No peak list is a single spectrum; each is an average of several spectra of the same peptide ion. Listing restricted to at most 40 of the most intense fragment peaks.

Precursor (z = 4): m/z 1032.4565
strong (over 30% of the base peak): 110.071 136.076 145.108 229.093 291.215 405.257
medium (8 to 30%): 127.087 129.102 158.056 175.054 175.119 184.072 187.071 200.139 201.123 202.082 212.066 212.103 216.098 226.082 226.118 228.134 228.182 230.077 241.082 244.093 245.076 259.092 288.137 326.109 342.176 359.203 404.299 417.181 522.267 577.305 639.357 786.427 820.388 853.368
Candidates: {"[+144.1021]-DVYSEDM[+15.9949]ENGEELIDEENIEDEENNYK[+144.1021]GDNK[+144.1021]": 0.60}
Peak annotations:
mz,ion
136.076,Y immonium
145.108,intact tag
291.215,y(1)
359.203,b(2)
405.257,y(2)
522.267,b(3)
577.305,y(4)
853.368,b(6)

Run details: Organism: Plasmodium falciparum. The fragmentation method was HCD.